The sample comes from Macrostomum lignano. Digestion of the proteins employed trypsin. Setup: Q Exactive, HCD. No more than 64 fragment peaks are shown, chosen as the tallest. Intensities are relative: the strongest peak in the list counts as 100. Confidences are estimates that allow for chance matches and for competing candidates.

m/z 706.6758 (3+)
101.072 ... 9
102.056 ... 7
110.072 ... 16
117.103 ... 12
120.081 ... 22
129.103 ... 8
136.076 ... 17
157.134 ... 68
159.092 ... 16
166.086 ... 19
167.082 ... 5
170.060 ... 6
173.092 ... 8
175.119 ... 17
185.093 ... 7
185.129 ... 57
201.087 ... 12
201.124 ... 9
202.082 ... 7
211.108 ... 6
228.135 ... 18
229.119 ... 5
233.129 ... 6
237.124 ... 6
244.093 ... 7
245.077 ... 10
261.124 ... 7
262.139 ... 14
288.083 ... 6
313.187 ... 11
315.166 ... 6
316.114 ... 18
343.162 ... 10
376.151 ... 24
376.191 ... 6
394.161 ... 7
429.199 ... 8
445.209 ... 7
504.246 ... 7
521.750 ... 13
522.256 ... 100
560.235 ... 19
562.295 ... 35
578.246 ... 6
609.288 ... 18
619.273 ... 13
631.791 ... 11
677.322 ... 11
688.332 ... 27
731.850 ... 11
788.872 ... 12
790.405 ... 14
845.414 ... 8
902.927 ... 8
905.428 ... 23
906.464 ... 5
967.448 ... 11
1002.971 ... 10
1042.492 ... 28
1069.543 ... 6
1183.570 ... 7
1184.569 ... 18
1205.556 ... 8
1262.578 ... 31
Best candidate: IAEDLNSLGYHDLDSVNSR [99%]
Modified residues: none; Chemical formula: C89H140N26O34; Precursor mass error: +1.4 ppm; Backbone bonds with an ion: 16 of 18; Observed mass: 2117.006 Da
Peak annotations: a2 at 157.134, b2 at 185.129, y5 at 562.295, y11 at 1262.578, y9 at 1042.492, y12^2+ at 688.332, y8 at 905.428, int AED at 316.114, int LN at 228.135, imm Y at 136.076, y1 at 175.119, imm H at 110.072, y7 at 790.405, y9^2+ at 521.750, y14^2+ at 788.872, int AE at 201.087, y11^2+ at 631.791, y17^2+ at 967.448, y6 at 677.322, y13^2+ at 731.850, int DLN at 343.162, int ED at 245.077, y18^2+ at 1002.971, int SL at 201.124, y16^2+ at 902.927, b4 at 429.199, y10 at 1205.556, int AE-28 at 173.092, y15^2+ at 845.414, int NS at 202.082, imm E at 102.056, y3 at 376.191, int LNS at 315.166, int DL at 229.119